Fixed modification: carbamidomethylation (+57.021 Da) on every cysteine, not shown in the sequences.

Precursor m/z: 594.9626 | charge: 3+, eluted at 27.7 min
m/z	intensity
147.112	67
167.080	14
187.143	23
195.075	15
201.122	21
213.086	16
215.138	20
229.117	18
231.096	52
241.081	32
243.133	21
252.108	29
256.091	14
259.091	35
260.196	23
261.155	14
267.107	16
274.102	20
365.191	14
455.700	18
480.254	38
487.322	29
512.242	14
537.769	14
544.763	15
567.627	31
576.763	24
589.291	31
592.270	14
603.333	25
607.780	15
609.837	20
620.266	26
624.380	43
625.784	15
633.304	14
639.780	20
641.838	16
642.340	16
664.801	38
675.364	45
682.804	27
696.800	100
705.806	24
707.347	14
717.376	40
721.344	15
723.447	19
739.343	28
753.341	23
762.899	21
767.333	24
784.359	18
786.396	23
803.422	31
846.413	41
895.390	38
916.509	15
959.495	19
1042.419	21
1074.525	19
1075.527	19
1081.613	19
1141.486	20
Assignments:
147.112: y1
260.196: y2
187.143: y3^2+
487.322: y4
624.380: y5
723.447: y6
641.838: y10^2+
762.899: y12^2+
259.091: b2
705.806: b11^2+
1081.613: y9-CH4SO
609.837: y10-CH4SO^2+
241.081: b2-H2O
620.266: b5-H2O
767.333: b6-H2O
895.390: b7-H2O
1042.419: b8-H2O
1141.486: b9-H2O
639.780: b10-H2O^2+
696.800: b11-H2O^2+
753.341: b12-H2O^2+
231.096: a2
589.291: precursor-NH3^3+
215.138: int. EL-CO
243.133: int. EL
252.108: int. HN
267.107: int. EH
365.191: int. HNI
642.340: y10^2+ iso1
Putative peptide: EELEHFQM(ox)VHNIIK 99%
Error: -6.2 ppm
Explained intensity: 53%
Bond coverage: 8 of 13
Measured neutral mass: 1781.866 Da
Residues the ladder does not order: L3-E4, H5-M8

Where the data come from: The sample was taken from Flavobacterium johnsoniae UW101. Recorded for this sample: strain: UW101; material: soluble fraction; extract: SDS-PAGE gel bands, trypsin digest. Proteins were proteolysed with trypsin. The experiment used Orbitrap Fusion Lumos as its mass spectrometer.